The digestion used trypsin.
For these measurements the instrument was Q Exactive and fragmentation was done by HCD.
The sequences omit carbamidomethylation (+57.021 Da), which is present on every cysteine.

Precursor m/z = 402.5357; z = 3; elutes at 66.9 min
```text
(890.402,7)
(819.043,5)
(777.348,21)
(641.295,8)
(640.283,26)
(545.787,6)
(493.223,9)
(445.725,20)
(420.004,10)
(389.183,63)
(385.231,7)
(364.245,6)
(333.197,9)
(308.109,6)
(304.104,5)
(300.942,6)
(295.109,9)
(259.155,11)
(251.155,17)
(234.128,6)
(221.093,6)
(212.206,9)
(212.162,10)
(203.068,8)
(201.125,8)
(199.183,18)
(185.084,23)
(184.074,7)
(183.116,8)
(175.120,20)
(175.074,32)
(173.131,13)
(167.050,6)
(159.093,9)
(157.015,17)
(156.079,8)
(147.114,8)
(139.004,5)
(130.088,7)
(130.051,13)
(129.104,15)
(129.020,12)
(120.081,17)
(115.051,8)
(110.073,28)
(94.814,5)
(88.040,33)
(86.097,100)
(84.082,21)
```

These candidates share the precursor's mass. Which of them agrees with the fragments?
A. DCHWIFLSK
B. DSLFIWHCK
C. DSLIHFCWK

Select C (DSLIHFCWK). b and y ions with a match: 2 for A, 4 for B and 9 for C.

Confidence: confident, 99%
Peak annotations: Imm-K-17 at 84.082, Imm-L/I at 86.097, a1 at 88.040, Imm-H at 110.073, Imm-F at 120.081, y1-18 at 129.104, y1-17 at 130.088, y1 at 147.114, Imm-W at 159.093, internal SL-28 at 173.131, a2 at 175.074, internal SL-18 at 183.116, internal SL at 201.125, b2 at 203.068, internal IH at 251.155, internal FC at 308.109, y2 at 333.197, y5^2 at 389.183, y6^2 at 445.725, y3 at 493.223, y8^2 at 545.787, y4 at 640.283, y5 at 777.348